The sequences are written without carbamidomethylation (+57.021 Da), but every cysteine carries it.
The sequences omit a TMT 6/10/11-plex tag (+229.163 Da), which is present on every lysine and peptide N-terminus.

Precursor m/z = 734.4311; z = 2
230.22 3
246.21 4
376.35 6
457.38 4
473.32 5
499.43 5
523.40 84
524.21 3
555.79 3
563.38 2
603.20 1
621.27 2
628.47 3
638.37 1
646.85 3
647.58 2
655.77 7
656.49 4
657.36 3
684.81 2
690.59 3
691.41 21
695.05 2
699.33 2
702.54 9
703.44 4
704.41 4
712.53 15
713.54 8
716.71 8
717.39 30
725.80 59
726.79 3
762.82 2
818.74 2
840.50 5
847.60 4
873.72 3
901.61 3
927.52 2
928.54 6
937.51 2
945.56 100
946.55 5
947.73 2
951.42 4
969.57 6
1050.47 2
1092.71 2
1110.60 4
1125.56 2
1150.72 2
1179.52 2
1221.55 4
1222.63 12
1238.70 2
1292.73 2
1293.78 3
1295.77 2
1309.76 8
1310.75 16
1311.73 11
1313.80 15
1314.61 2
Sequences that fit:
#1 IRETTDFK (0.95)
Mods: only the fixed ones | Monoisotopic mass: 1466.8499 Da | Precursor error: -1.5 ppm | Intensity explained: 58% | Cleavages seen: 5 of 7 | Neutral mass: 1466.848 Da
Peaks accounted for: {"945.56": "b(6)", "523.40": "y(2)", "725.80": "precursor-H2O^2+", "712.53": "b(4)-NH3", "713.54": "b(4)-NH3 M+1", "376.35": "y(1)", "969.57": "y(6)", "928.54": "b(6)-NH3", "840.50": "y(5)", "499.43": "b(2)", "473.32": "b(6)^2+", "946.55": "b(6) M+1", "524.21": "y(2) M+1", "628.47": "b(3)", "1125.56": "y(7)", "1092.71": "b(7)", "927.52": "b(6)-H2O"}

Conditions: Species sampled: Homo sapiens. The sample: fraction: 5. Digestion of the proteins employed trypsin. The spectra come from Orbitrap Fusion Lumos, and fragmentation was by CID. Low-resolution MS/MS; allow 0.5 m/z on fragment masses.